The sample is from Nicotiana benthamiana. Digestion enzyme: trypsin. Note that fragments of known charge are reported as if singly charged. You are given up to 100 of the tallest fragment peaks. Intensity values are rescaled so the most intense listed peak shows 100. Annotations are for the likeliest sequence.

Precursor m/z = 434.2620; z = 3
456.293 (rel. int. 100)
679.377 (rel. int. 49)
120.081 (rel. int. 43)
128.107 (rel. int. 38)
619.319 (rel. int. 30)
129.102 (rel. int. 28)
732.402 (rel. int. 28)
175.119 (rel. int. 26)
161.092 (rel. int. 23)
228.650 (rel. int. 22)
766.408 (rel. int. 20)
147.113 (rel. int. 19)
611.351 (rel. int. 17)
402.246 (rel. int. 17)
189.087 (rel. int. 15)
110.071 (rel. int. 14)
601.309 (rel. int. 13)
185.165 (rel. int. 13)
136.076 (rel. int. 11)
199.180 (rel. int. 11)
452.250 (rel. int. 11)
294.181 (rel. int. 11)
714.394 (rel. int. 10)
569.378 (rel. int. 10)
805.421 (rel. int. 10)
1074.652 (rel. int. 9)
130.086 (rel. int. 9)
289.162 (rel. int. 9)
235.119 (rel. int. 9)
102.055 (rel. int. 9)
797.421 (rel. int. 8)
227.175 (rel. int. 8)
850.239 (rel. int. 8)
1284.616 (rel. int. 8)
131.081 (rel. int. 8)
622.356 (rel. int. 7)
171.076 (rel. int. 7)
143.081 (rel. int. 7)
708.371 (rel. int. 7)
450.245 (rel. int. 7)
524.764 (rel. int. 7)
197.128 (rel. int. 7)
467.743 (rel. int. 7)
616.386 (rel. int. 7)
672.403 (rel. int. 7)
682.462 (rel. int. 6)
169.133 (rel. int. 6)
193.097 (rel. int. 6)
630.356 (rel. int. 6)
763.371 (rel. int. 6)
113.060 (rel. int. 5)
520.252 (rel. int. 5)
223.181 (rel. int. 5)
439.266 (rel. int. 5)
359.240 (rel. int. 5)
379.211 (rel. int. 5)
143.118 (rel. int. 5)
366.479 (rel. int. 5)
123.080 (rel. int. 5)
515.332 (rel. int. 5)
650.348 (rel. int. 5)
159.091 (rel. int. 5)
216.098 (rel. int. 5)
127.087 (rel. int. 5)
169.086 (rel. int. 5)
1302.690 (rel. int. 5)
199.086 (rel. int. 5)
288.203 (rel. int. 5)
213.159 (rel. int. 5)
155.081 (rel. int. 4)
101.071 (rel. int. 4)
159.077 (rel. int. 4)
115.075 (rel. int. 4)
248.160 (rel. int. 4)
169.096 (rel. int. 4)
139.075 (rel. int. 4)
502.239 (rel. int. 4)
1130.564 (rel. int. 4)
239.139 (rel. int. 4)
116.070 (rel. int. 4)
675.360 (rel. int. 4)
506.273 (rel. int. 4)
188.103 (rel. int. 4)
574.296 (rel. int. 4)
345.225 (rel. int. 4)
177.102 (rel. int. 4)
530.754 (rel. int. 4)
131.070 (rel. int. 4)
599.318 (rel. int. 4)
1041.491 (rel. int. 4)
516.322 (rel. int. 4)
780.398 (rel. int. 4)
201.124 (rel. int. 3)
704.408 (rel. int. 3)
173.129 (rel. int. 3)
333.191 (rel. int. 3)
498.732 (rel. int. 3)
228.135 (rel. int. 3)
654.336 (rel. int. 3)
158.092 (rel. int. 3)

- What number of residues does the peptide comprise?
  Length: 12 residues.

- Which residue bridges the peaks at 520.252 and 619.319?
  Here the gap is 99.067, a match for valine (V) with its residue mass of 99.068.

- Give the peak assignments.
  175.119 = y1 +R, 288.203 = y2 +L, 359.240 = y3 +A, 456.293 = y4 +P, 228.650 = y4++, 569.378 = y5 +I, 682.462 = y6 +L, 235.119 = b2 +HP, 520.252 = b5 +SPT, 619.319 = b6 +V, 732.402 = b7 +L, 158.092 = y1-NH3, 439.266 = y4-NH3, 502.239 = b5-H2O, 601.309 = b6-H2O, 714.394 = b7-H2O, 704.408 = a7, 110.071 = imm. H

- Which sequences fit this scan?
  1. HPSPTVLIPALR (99%)

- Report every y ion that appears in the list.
  y1, y2, y3, y4, y5 and y6.